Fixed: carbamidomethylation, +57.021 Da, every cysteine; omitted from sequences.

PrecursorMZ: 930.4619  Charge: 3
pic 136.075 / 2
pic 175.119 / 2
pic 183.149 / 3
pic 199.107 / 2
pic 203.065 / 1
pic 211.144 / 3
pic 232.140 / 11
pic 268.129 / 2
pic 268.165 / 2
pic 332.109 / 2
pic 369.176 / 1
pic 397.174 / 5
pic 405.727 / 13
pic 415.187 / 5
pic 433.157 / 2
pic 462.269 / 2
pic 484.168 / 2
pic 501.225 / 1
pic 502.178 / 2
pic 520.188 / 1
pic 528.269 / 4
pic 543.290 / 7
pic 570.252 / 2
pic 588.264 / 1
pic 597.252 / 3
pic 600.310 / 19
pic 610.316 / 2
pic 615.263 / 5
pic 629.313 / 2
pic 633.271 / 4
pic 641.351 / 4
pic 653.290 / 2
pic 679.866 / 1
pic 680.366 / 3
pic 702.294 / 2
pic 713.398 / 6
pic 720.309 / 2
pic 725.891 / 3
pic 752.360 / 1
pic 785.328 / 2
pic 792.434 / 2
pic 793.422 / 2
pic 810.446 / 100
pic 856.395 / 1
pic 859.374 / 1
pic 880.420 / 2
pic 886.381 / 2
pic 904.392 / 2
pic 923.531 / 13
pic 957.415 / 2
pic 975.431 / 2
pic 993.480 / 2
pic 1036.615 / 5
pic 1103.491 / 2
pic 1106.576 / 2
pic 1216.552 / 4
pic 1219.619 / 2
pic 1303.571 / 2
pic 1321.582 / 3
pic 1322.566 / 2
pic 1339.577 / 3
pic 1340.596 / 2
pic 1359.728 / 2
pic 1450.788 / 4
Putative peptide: SDETSLSTTASSATPTSELLPLGPVDGR (confidence 0.99)
Molecular formula: C116H193N31O48; Calculated mass: 2788.3614 Da; Bonds covered: 15 of 27; From protein: Pleckstrin homology domain-containing family G member 5 (PLEKHG5, O94827); Position in protein: 784-811; Taxon: Homo sapiens; Observed mass: 2788.364 Da
Fragment matches:
175.119 y1
183.149 int(LP-28)
199.107 int(TP)
203.065 b2
211.144 int(LP)
232.140 y2
268.165 int(PLG)
332.109 b3
369.176 int(GPVD)
405.727 y8^2
433.157 b4
462.269 y9^2
502.178 b5-18
520.188 b5
528.269 int(PTSEL)
543.290 y5
600.310 y6
615.263 b6-18
633.271 b6
641.351 int(PTSELL)
702.294 b7-18
713.398 y7
720.309 b7
725.891 y14^2
792.434 y8-18
793.422 y8-17
810.446 y8
904.392 b9-18
923.531 y9
975.431 b10-18
1036.615 y10
1321.582 b14-18
1339.577 b14
1450.788 y14

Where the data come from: Sample origin: Homo sapiens. MS/MS fragmentation: HCD.